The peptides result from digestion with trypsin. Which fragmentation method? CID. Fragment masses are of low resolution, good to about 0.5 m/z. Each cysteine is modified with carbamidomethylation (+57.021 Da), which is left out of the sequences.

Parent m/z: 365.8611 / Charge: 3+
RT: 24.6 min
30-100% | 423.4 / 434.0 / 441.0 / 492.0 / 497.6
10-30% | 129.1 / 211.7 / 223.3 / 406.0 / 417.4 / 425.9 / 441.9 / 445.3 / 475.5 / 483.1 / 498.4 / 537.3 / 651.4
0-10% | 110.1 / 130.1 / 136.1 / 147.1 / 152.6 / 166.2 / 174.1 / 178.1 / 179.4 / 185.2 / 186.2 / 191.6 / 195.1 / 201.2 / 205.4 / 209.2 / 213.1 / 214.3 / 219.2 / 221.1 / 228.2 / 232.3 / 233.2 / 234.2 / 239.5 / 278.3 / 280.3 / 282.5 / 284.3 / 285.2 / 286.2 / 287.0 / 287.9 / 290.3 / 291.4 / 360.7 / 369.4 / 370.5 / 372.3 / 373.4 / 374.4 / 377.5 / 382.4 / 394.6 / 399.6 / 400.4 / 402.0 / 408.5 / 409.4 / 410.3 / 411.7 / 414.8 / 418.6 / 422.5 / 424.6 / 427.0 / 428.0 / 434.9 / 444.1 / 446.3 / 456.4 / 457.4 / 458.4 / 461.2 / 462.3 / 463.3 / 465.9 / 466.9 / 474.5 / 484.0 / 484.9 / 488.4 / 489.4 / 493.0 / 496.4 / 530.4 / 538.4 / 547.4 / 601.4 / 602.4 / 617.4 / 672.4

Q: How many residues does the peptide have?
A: Its length is 9 residues.

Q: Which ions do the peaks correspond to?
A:
y1	147.1
y4	537.3
y5	651.4
y7 2+	423.4
y8 2+	492.0
b4	445.3
b7 2+	425.9
b8 2+	475.5
y1-H2O	129.1
b4 2+ or a2	223.3
b5 2+ or a3	280.3
imm. H	110.1
imm. Y	136.1
b4 13C	446.3
y4 13C	538.4

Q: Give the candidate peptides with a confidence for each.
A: LHGHNYQVK
Certainty: very high

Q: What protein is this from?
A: 6-carboxy-5,6,7,8-tetrahydropterin synthase (B9G79_09765, A0A1Z3N8R2, Bdellovibrio bacteriovorus), residues 31 to 39.

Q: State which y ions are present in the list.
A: y1, y4, y5, y7 and y8.

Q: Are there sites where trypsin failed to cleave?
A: No missed cleavages.

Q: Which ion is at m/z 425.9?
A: m/z 425.9 is assigned as b7 2+, that is, the first 7 residues (LHGHNYQ), charge 2+.